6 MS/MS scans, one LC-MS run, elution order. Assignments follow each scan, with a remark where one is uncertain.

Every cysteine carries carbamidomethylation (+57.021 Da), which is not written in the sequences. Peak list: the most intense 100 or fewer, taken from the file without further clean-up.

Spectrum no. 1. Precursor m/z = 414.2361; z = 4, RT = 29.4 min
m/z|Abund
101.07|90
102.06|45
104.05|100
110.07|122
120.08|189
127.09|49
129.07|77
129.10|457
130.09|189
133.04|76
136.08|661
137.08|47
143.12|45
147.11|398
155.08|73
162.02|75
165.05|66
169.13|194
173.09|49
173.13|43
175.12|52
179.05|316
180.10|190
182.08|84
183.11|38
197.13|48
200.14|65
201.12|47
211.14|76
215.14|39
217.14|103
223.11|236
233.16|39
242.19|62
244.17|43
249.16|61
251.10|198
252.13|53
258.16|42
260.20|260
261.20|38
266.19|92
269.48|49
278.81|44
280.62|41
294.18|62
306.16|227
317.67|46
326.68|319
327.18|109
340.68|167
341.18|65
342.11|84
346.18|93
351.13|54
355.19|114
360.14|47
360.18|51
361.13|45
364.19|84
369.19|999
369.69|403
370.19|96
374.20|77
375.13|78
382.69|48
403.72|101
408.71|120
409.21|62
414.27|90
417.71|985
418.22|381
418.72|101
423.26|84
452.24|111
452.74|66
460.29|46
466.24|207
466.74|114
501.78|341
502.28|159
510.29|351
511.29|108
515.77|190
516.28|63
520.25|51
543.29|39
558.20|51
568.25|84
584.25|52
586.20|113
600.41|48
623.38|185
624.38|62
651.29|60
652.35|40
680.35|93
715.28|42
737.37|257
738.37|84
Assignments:
y1 147.11
y2 260.20
y3 423.26
y4 510.29
y5 623.38
b5 543.29
b6 680.35
b6++ 340.68
b7 737.37
b7++ 369.19
b8++ 417.71
b8+++ 278.81
b9++ 466.24
b10++ 515.77
y1-H2O 129.10
y1-NH3 130.09
y2-H2O 242.19
b2-NH3++ 127.09
b7-H2O++ 360.18
b8-H2O++ 408.71
a6 652.35
internal GP 155.08
internal PV-CO 169.13
internal LS-CO 173.13
internal LS-H2O 183.11
internal PV 197.13
internal LS 201.12
internal SY-CO 223.11
internal SY 251.10
internal GPP 252.13
internal PPV 294.18
internal LSY-H2O 346.18
internal LSY 364.19
imm. E 102.06
imm. H 110.07
imm. Y 136.08
imm. Y M+1 137.08
y2 M+1 261.20
b6++ M+1 341.18
b7++ M+1 369.69
b7++ M+2 370.19
b8-H2O++ M+1 409.21
b8++ M+1 418.22
b8++ M+2 418.72
b9++ M+1 466.74
y4 M+1 511.29
b10++ M+1 516.28
y5 M+1 624.38
b7 M+1 738.37
ID: LRGESHGPPVLSYLK selected as M+1, 99%

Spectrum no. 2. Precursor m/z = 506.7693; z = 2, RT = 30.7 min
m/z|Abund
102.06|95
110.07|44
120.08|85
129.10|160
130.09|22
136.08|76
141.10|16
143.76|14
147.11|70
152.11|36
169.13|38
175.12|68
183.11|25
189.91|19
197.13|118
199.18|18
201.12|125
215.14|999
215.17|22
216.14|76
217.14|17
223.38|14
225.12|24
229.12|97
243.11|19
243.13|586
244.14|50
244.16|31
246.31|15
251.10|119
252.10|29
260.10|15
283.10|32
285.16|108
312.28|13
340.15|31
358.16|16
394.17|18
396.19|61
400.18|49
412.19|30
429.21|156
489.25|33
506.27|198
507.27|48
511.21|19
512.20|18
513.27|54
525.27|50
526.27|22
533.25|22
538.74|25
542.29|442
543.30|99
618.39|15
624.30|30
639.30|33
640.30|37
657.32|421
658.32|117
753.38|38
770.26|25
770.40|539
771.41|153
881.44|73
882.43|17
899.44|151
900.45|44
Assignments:
y1 147.11
y4 429.21
y5 542.29
y6 657.32
y7 770.40
y8 899.44
b2 243.13
y1-H2O 129.10
y1-NH3 130.09
y4-NH3 412.19
y5-NH3 525.27
y6-H2O 639.30
y6-NH3 640.30
y7-NH3 753.38
y8-H2O 881.44
b2-H2O 225.12
a2 215.14
internal ID-CO 201.12
internal ID 229.12
internal N[Ammonia-loss]GQ 283.10
internal EID-H2O 340.15
internal EID 358.16
internal LN[Ammonia-loss]GQ 396.19
imm. E 102.06
a2 M+1 216.14
b2 M+1 244.14
y5-NH3 M+1 526.27
y5 M+1 543.30
y6 M+1 658.32
y7 M+1 771.41
y8 M+1 900.45
ID: LEIDLN[Ammonia-loss]GQK, 40%; else LEIDLNGQ[Ammonia-loss]K, 30%
Same sequence; the site is what is uncertain.

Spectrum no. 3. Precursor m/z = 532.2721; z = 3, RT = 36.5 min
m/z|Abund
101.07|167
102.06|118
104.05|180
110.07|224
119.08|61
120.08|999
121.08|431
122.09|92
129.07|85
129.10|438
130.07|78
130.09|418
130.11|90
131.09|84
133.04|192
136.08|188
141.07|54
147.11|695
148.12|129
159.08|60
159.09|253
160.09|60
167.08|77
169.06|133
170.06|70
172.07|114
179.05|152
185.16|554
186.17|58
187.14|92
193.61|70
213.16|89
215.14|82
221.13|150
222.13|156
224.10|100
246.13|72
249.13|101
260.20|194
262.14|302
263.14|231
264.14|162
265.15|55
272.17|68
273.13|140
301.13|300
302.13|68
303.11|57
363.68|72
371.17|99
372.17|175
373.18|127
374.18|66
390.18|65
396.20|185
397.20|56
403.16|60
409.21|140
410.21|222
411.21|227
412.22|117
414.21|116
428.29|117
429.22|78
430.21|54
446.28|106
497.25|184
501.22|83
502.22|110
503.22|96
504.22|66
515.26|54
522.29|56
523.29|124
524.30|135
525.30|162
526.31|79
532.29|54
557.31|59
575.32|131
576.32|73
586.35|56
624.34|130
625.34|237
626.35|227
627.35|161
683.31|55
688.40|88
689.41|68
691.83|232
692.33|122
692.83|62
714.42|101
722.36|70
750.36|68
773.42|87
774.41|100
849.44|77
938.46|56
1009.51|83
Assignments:
y1 147.11
y2 260.20
y3 446.28
y4 575.32
y5 688.40
b2 301.13
b3 414.21
b4 515.26
y1-H2O 129.10
y1-NH3 130.09
y4-H2O 557.31
b3-H2O 396.20
b4-H2O 497.25
b4-H2O++ 249.13
b6-H2O++ 363.68
a2 273.13
internal CIE 403.16
imm. Q 101.07
imm. E 102.06
imm. H 110.07
imm. C(cam) 133.04
imm. Y 136.08
imm. W 159.09
y1-H2O M+1 130.11
y1-NH3 M+1 131.09
y1 M+1 148.12
imm. W M+1 160.09
b2 M+1 302.13
b3-H2O M+1 397.20
y4 M+1 576.32
y5 M+1 689.41
ID: HYLTQTCIEWLK selected as M+3, 99%

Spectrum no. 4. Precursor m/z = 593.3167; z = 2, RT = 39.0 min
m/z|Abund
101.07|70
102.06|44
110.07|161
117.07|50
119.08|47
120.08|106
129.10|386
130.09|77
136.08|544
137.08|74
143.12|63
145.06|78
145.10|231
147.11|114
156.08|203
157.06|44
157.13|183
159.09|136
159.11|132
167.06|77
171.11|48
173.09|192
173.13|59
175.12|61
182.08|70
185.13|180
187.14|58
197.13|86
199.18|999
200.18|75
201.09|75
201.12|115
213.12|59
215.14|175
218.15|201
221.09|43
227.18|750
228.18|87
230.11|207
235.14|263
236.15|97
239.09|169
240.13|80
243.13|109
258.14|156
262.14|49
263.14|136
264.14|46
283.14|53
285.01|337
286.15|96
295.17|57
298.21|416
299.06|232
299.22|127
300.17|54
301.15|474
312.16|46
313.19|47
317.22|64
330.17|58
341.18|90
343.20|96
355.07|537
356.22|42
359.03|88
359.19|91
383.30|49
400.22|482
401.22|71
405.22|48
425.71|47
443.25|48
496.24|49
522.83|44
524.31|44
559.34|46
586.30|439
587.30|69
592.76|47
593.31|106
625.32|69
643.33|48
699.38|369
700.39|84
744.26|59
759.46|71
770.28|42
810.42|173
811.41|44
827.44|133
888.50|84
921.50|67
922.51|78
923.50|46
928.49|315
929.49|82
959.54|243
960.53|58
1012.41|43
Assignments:
y1 147.11
y3 301.15
y4 400.22
y5 586.30
y6 699.38
y7 827.44
y8 928.49
b2 145.06
b3 258.14
b4 359.19
y1-H2O 129.10
y1-NH3 130.09
y3-H2O 283.14
y7-NH3 810.42
b3-H2O 240.13
b4-H2O 341.18
a2 117.07
internal LTQ 343.20
imm. Q 101.07
imm. W 159.09
y4 M+1 401.22
y5 M+1 587.30
y6 M+1 700.39
y7-NH3 M+1 811.41
y8 M+1 929.49
ID: SGLTQLWVN[Ammonia-loss]GK, 75%

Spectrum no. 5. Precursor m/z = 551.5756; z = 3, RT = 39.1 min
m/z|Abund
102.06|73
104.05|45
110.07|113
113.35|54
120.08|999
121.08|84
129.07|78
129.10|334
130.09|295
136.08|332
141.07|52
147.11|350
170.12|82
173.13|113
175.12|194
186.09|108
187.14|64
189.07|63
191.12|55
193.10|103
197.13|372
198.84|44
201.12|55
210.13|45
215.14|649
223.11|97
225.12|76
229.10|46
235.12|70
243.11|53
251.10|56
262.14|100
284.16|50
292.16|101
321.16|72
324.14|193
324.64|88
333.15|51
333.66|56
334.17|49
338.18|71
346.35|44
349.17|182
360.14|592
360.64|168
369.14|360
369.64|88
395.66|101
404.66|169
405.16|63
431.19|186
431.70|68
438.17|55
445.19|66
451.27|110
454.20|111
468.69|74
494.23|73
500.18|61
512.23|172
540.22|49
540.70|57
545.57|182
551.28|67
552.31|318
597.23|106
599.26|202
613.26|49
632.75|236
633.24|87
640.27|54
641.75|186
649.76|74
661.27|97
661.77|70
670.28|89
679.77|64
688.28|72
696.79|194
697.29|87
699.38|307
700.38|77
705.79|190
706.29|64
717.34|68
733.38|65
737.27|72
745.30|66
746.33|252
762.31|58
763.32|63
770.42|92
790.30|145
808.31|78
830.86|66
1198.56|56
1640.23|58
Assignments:
y1 147.11
y2 262.14
y3 349.17
y4 512.23
y5 599.26
y6 746.33
y11++ 613.26
y12++ 670.28
y13++ 705.79
b7 737.27
b8 808.31
y1-H2O 129.10
y1-NH3 130.09
y4-H2O 494.23
y12-H2O++ 661.27
y13-H2O++ 696.79
b2-H2O 225.12
b8-H2O 790.30
a1 102.06
a2 215.14
p-H2O+++ 545.57
internal AN 186.09
internal SY-CO 223.11
internal SY 251.10
imm. F 120.08
imm. Y 136.08
imm. F M+1 121.08
y13-H2O++ M+1 697.29
y13++ M+1 706.29
ID: ELANGVDAVFSYSDK with a calcium ion in place of two protons (+37.947 Da) (unlocalised), 90%

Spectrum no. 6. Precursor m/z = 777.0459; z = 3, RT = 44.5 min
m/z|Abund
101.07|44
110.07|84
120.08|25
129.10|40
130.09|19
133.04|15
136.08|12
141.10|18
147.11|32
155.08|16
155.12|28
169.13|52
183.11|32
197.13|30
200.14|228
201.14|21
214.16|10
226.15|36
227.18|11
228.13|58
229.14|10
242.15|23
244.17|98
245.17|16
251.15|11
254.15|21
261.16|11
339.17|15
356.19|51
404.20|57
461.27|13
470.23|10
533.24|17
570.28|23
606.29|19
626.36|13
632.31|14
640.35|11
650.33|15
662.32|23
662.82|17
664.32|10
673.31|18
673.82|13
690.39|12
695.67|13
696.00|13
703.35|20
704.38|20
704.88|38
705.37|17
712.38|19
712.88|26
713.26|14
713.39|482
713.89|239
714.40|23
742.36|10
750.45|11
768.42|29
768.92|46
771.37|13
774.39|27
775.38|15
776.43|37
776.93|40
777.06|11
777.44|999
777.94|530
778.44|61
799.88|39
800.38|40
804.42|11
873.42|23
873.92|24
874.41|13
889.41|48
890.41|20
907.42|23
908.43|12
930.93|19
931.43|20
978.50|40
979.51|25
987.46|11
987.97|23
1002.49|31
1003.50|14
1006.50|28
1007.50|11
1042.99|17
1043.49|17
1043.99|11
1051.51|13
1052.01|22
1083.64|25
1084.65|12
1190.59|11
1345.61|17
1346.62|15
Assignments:
y1 147.11
y2 244.17
y3 404.20
y4 533.24
y5 632.31
y6 703.35
y7 774.39
y8 889.41
y9 1002.49
y10++ 570.28
y12++ 662.32
y17++ 930.93
y18++ 987.46
y19++ 1051.51
b2 228.13
b3 356.19
b5 606.29
b8 907.42
b9 1006.50
b11 1190.59
b12++ 664.32
y1-H2O 129.10
y1-NH3 130.09
y2-H2O 226.15
y19-NH3++ 1042.99
b3-NH3 339.17
a2 200.14
a9 978.50
p-NH3+++ 771.37
internal AAV 242.15
internal PGV 254.15
imm. Q 101.07
imm. H 110.07
imm. F 120.08
imm. C(cam) 133.04
a2 M+1 201.14
b2 M+1 229.14
y12++ M+1 662.82
y8 M+1 890.41
b8 M+1 908.43
y17++ M+1 931.43
y9 M+1 1003.50
b9 M+1 1007.50
y19-NH3++ M+1 1043.49
y19-NH3++ M+2 1043.99
y19++ M+1 1052.01
ID: NIQLDFPGVPSHLDAAVECPK with a sodium ion in place of a proton (+21.982 Da); the site is not settled, 90%

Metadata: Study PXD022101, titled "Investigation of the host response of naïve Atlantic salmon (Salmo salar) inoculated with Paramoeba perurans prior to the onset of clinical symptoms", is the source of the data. organism=Salmo salar. Naive Atlantic salmon were challenged with the amoeba Paramoeba perurans, the cause of amoebic gill disease, and gill and serum were sampled from unchallenged controls and at 2, 3, 4, 7, 9, 11 and 14 days post-inoculation (four fish per timepoint). Label-free proteomics compared each timepoint with naive controls to characterise the early host immune response. This deposit holds serum runs only. Conditions of this sample: material: blood serum. Digested with trypsin. Fragmentation: HCD; instrument: Q Exactive.